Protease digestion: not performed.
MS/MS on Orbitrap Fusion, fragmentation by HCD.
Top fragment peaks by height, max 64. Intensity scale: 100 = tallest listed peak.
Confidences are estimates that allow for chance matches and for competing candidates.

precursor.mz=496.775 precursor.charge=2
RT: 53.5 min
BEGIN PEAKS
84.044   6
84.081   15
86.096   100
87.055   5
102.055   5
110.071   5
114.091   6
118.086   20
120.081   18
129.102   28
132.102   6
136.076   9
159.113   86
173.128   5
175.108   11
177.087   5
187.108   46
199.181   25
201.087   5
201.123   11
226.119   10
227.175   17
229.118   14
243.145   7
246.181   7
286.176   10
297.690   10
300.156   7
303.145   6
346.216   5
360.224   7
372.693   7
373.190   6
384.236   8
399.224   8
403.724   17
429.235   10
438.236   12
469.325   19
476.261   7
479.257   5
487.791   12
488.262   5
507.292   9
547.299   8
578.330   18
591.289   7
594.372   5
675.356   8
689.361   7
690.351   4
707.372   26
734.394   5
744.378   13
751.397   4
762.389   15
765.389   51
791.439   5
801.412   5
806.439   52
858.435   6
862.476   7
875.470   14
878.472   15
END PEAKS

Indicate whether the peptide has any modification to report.
The answer is no.

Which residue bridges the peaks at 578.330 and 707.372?
The gap equals 129.042 and corresponds to glutamate (E), which has a residue mass of 129.043.

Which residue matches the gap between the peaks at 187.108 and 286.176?
It works out to 99.068, which fits valine (V) (residue mass 99.068).

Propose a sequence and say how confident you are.
SVVEAFNKV, confident

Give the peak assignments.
{"a2": 159.113, "y7": 806.439, "b2": 187.108, "y6": 707.372, "y1": 118.086, "immonium F": 120.081, "y5": 578.330, "y7(2+)": 403.724, "immonium K-17": 84.081, "b8": 875.470, "VE internal": 229.118, "b8(2+)": 438.236, "VE-28 internal": 201.123, "b3": 286.176, "y4": 507.292, "VVEA internal": 399.224, "y2": 246.181, "y3": 360.224, "NK internal": 243.145, "VEA internal": 300.156, "y6-18": 689.361, "immonium E-18": 84.044, "b8-17": 858.435, "immonium N": 87.055, "parent-17(2+)": 488.262, "immonium E": 102.055, "EA internal": 201.087, "y6-17": 690.351}

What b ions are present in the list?
b2, b3 and b8.

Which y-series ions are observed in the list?
y1, y2, y3, y4, y5, y6 and y7.